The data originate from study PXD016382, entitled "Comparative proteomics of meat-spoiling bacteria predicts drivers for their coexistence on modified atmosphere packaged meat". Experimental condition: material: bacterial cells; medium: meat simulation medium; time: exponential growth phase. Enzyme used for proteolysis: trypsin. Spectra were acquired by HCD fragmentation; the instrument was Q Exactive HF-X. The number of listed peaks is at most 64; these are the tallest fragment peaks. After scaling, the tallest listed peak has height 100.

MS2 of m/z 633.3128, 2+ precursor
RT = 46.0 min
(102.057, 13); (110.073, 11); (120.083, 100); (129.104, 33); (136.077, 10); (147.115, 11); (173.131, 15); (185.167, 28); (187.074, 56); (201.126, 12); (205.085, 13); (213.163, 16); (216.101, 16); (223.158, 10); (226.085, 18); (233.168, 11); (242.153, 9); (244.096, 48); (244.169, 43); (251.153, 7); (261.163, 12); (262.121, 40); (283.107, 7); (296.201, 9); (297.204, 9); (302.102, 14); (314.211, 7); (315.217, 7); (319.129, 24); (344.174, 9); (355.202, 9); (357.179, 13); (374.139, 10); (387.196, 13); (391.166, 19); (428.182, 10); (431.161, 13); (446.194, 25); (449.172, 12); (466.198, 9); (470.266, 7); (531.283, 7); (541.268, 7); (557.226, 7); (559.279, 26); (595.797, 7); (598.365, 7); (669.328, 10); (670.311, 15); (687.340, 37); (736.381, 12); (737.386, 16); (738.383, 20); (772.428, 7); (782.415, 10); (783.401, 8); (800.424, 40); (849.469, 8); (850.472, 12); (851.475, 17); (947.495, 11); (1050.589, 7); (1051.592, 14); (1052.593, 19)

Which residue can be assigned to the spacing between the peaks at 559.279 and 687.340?
Spacing 128.061 -> glutamine (Q), residue mass 128.059.

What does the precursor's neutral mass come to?
It is 1264.611 Da, since (m/z − 1.00728) × 2 gives that value.

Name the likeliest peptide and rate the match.
DSKDIQIFNEG (very strong)

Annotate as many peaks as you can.
y(2)+ = 205.085, y(3)+ = 319.129, y(4)+ = 466.198, b(4)+ = 446.194, b(5)+ = 559.279, b(6)+ = 687.340, b(6)++ = 344.174, b(7)+ = 800.424, b(8)+ = 947.495, b(10)++ = 595.797, y(2)-H2O+ = 187.074, y(3)-NH3+ = 302.102, y(4)-NH3+ = 449.172, b(4)-H2O+ = 428.182, b(5)-H2O+ = 541.268, b(6)-H2O+ = 669.328, b(6)-NH3+ = 670.311, b(7)-H2O+ = 782.415, b(7)-NH3+ = 783.401, a(5)+ = 531.283, a(7)+ = 772.428, int(NE-CO) = 216.101, int(NE-H2O) = 226.085, int(IF-CO) = 233.168, int(IQ) = 242.153, int(NE) = 244.096, int(IF) = 261.163, int(FN) = 262.121, int(DIQ) = 357.179, int(FNE) = 391.166, int(DIQI) = 470.266, imm(E) = 102.057, imm(F) = 120.083